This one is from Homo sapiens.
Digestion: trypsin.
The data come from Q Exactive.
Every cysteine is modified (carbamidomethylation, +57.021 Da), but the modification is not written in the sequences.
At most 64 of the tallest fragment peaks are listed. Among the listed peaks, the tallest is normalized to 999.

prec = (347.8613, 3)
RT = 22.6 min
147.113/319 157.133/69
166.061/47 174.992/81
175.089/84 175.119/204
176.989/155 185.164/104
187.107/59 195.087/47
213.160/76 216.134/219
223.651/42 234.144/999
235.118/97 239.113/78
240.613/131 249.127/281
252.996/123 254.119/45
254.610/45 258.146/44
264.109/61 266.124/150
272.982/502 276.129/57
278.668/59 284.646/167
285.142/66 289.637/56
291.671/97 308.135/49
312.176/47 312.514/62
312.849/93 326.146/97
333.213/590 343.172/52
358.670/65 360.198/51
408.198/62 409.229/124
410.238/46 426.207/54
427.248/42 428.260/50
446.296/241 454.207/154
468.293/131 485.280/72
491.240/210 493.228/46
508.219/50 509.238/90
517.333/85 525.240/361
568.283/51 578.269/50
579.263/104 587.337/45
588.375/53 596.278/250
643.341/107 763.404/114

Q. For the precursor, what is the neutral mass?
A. Neutral mass: 1040.562 Da; formula: (m/z − 1.00728) × 3.

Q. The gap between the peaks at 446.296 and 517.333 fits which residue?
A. The observed gap, 71.037, agrees with the residue mass of alanine (A), 71.037.

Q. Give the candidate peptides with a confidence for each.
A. STHQAAIVSK (confidence 99%)

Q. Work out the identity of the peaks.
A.
147.113 → y1
185.164 → internal IV-CO
187.107 → internal VS
213.160 → internal IV
216.134 → y2-H2O
223.651 → y4²⁺
234.144 → y2
239.113 → internal TH
254.119 → b5-H2O²⁺
254.610 → b5-NH3²⁺
266.124 → internal HQ
289.637 → b6-H2O²⁺
308.135 → b3-H2O
326.146 → b3
333.213 → y3
408.198 → internal HQAA
426.207 → a4
427.248 → y8²⁺
446.296 → y4
454.207 → b4
508.219 → b5-NH3
517.333 → y5
525.240 → b5
568.283 → a6
578.269 → b6-H2O
588.375 → y6
596.278 → b6

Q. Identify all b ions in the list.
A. b3, b4, b5 and b6.

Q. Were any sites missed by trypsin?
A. Missed cleavages: none.

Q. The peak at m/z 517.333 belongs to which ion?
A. The peak at m/z 517.333 is assigned to y5, which represents the last 5 residues (AIVSK), charge 1+.